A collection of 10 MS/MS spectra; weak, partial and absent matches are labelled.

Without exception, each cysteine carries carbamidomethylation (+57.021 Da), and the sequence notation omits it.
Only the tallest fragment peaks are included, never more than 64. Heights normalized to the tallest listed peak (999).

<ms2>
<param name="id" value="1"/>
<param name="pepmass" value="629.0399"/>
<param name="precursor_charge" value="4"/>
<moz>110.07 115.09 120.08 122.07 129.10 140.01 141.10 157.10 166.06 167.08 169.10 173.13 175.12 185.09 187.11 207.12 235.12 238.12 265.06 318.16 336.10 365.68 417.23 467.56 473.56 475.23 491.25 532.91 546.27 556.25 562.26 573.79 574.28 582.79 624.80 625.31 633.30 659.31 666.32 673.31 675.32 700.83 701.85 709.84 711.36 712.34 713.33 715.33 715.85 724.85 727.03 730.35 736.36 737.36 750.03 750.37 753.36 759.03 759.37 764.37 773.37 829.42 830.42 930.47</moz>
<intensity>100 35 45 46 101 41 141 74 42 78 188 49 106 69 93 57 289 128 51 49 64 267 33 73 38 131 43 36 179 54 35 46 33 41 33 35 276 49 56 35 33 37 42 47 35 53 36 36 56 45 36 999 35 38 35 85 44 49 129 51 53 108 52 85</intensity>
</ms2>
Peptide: unidentified

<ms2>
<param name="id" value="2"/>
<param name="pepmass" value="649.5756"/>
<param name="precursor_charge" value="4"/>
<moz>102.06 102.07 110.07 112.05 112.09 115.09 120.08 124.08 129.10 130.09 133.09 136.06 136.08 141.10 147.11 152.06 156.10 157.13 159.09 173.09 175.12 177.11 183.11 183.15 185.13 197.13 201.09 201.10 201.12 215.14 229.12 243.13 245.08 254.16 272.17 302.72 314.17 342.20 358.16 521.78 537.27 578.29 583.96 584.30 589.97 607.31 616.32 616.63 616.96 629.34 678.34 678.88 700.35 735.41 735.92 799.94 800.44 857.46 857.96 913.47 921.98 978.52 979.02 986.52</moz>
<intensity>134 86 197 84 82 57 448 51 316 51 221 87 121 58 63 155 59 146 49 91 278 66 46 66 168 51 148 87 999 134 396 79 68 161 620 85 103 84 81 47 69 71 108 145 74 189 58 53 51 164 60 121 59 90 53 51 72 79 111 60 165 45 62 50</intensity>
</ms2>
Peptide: DILAELEDELVSKAPERPHT(ph)PR
Confidence in the match: tentative, 60%
Alternative assignments: DILAELEDELVS(ph)KAPERPHTPR [tentative, 40%]
Ions assigned under the best match:
175.12 y1
272.17 y2
678.34 y11++
229.12 b2
342.20 b3
254.16 y2-H2O
521.78 y9-H3PO4++
629.34 y11-H3PO4++
678.88 y12-H3PO4++
799.94 y14-H3PO4++
857.46 y15-H3PO4++
921.98 y16-H3PO4++
978.52 y17-H3PO4++
201.12 a2
157.13 LA-CO internal
173.09 AE-CO internal
185.13 LA internal
201.09 AE internal
215.14 EL-CO internal
243.13 EL internal
245.08 ED internal
314.17 LAE internal
358.16 LED internal
102.06 imm(E)
110.07 imm(H)
112.09 imm(R-NH3)
800.44 y14-H3PO4++ 13C
857.96 y15-H3PO4++ 13C
979.02 y17-H3PO4++ 13C

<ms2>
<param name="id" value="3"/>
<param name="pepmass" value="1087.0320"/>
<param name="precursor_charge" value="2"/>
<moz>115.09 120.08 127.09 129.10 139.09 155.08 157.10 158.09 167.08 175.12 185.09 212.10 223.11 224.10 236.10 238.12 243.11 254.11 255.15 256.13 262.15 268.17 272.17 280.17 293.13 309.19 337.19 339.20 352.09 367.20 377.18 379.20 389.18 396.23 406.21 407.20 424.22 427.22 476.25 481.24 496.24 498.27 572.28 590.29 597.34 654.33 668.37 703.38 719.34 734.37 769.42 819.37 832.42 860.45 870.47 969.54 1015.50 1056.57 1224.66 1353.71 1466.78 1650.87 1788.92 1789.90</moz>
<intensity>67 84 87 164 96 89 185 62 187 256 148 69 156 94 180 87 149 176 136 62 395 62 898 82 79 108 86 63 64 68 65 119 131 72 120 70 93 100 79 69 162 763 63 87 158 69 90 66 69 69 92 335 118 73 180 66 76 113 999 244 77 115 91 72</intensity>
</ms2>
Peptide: unidentified

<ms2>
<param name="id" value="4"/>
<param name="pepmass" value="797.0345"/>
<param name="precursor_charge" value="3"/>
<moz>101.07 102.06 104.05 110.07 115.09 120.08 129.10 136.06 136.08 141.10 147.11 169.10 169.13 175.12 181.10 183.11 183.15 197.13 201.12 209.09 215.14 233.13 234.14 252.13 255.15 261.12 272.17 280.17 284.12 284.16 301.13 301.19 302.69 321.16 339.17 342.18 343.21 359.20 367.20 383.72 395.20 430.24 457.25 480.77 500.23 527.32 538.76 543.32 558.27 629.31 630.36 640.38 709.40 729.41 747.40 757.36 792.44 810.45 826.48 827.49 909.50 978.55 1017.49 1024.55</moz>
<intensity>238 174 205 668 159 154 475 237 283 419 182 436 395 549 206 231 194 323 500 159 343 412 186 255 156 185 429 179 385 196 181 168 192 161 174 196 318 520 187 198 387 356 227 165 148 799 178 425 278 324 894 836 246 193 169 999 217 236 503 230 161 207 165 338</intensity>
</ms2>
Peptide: unidentified

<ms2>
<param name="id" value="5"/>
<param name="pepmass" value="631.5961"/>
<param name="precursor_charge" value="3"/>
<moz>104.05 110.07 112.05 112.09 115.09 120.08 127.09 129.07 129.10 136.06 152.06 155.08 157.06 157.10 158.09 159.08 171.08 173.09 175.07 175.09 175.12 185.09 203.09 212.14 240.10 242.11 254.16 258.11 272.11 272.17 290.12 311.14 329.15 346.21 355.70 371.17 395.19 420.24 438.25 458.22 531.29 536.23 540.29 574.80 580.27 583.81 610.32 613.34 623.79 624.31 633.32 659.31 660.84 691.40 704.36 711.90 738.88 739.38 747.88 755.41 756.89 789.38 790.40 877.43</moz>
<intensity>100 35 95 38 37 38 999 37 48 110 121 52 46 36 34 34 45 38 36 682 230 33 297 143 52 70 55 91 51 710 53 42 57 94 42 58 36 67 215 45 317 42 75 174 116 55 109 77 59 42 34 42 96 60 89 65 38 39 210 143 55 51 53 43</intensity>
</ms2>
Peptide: AMSSTASPFGS(ph)PRPS(ph)PR
Confidence in the match: fairly confident, 85%
Alternative assignments: AMSSTAS(ph)PFGSPRPS(ph)PR [doubtful, 10%]
Intensity explained: 46%
Bonds covered: 6 of 16
Ions assigned under the best match:
175.12 y1
272.17 y2
536.23 y4
789.38 y6
395.19 y6++
203.09 b2
290.12 b3
158.09 y1-NH3
254.16 y2-H2O
438.25 y4-H3PO4
691.40 y6-H3PO4
346.21 y6-H3PO4++
458.22 y8-H3PO4++
580.27 y10-H3PO4++
623.79 y11-H3PO4++
659.31 y12-H3PO4++
272.11 b3-H2O
175.09 a2
155.08 TA-H2O internal
157.06 SS-H2O internal
157.10 SP-CO internal
159.08 AS internal
173.09 TA internal
175.07 SS internal
185.09 SP internal
104.05 imm(M)
112.09 imm(R-NH3)
120.08 imm(F)

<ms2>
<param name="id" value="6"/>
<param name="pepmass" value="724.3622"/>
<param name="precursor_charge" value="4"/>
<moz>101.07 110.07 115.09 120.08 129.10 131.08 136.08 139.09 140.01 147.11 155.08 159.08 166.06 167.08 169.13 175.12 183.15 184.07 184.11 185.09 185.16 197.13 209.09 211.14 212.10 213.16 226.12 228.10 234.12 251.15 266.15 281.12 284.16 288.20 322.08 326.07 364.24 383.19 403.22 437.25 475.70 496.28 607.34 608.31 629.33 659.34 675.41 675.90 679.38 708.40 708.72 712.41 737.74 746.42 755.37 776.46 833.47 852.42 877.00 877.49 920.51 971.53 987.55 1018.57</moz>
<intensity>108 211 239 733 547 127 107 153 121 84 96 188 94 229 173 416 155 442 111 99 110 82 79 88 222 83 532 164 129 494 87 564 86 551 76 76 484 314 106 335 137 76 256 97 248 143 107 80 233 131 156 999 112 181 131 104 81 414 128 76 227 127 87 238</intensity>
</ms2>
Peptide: not identified

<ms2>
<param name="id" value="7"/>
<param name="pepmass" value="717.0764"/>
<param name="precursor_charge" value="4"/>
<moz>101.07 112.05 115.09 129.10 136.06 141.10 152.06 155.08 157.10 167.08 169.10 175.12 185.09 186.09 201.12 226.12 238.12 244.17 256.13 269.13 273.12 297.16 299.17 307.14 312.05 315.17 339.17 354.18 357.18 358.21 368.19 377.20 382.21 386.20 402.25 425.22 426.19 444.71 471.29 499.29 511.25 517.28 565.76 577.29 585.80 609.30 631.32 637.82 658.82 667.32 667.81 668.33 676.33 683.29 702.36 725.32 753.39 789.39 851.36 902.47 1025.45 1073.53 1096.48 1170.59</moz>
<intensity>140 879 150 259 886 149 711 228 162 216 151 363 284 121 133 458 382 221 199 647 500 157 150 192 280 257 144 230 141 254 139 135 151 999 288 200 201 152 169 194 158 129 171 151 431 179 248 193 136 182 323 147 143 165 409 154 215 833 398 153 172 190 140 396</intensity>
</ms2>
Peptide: unknown

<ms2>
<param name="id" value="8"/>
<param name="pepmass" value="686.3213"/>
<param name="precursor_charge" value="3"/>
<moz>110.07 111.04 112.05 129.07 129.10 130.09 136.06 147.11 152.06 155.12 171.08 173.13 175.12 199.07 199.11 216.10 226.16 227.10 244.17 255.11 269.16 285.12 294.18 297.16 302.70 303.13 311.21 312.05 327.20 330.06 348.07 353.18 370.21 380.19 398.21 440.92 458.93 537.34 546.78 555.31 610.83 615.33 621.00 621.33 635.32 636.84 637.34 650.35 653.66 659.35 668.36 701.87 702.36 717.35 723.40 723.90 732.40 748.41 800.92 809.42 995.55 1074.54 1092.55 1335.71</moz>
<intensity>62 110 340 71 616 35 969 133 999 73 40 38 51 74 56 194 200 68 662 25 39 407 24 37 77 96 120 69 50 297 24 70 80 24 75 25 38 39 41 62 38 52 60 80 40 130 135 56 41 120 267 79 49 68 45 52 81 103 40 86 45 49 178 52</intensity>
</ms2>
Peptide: TNS(ph)IKPENGGTSRPIT(ph)PK
Confidence in the match: fairly confident, 95%
Alternative assignments: none in contention
Intensity explained: 38%
Bonds covered: 5 of 17
Ions assigned:
147.11 y1
244.17 y2
635.32 y5
717.35 y13++
216.10 b2
129.10 y1-H2O
130.09 y1-NH3
226.16 y2-H2O
327.20 y3-H3PO4
537.34 y5-H3PO4
555.31 y11-H3PO4++
1335.71 y13-H3PO4
668.36 y13-H3PO4++
732.40 y14-H3PO4++
199.07 b2-NH3
285.12 b3-H3PO4
398.21 b4-H3PO4
653.66 parent-H3PO4+++
303.13 GGTS internal

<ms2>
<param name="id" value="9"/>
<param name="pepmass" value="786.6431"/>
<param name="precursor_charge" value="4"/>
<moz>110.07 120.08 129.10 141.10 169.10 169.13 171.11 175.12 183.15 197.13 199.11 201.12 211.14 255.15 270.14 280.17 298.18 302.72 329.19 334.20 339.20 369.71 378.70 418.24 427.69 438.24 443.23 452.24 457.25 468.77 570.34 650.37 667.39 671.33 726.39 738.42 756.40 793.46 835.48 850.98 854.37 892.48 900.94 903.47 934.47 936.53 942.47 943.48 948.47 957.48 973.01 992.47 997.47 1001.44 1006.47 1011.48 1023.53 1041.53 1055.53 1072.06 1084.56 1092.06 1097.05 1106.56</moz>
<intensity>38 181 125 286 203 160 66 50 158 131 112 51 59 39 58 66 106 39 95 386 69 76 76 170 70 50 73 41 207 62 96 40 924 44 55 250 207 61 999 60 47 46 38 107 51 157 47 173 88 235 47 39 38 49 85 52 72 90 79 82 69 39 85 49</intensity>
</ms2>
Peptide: KSS(ph)RVTDFPTEDDRPSLPVTPAPIQGPR
Confidence in the match: tentative, 40%
Alternative assignments: KS(ph)SRVTDFPTEDDRPSLPVTPAPIQGPR [tentative, 40%]; KSSRVT(ph)DFPTEDDRPSLPVTPAPIQGPR [doubtful, 15%]
Ions assigned under the best match:
175.12 y1
329.19 y3
457.25 y4
570.34 y5
667.39 y6
334.20 y6++
738.42 y7
835.48 y8
418.24 y8++
936.53 y9
468.77 y9++
793.46 y15++
850.98 y16++
973.01 y18++
1023.53 y19++
1072.06 y20++
854.37 b7
427.69 b7++
1001.44 b8
1006.47 b17++
255.15 y2-NH3
650.37 y6-NH3
199.11 b2-NH3
756.40 b7-H3PO4
378.70 b7-H3PO4++
903.47 b8-H3PO4
452.24 b8-H3PO4++
900.94 b16-H3PO4++
957.48 b17-H3PO4++
997.47 b17-H2O++
1055.53 b19-H3PO4++
141.10 PA-CO internal
169.10 PA internal
169.13 PV-CO internal
183.15 LP-CO internal
197.13 PV internal
201.12 VT internal
211.14 LP internal
270.14 TPA internal
280.17 PSL-H2O internal
298.18 PSL internal
339.20 PIQ internal
120.08 imm(F)

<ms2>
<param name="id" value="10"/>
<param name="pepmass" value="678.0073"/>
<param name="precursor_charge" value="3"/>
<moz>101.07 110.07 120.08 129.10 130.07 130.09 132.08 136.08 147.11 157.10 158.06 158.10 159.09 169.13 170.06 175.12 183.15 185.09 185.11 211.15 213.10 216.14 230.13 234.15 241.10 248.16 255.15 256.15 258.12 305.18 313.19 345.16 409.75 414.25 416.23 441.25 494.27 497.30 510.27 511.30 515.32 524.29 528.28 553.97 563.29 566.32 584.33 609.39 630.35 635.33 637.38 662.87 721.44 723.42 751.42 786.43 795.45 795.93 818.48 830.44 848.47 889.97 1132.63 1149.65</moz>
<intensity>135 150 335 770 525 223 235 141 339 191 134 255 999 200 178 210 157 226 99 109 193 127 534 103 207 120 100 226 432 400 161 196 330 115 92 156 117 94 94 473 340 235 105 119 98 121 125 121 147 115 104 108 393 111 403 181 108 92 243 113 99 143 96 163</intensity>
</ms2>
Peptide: WASPS(ph)KQPQRPSSPLGTK
Confidence in the match: tentative, 55%
Alternative assignments: WASPSKQPQRPSS(ph)PLGTK [doubtful, 35%]
Ions assigned under the best match:
147.11 y1
248.16 y2
305.18 y3
515.32 y5
786.43 y8
584.33 y11++
563.29 y15+++
258.12 b2
345.16 b3
129.10 y1-H2O
130.09 y1-NH3
1149.65 y11-H2O
795.45 y15-H3PO4++
230.13 a2
510.27 QPQR internal
101.07 imm(Q)
159.09 imm(W)

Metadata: Species of origin: Neurospora crassa. For these measurements the instrument was Q Exactive.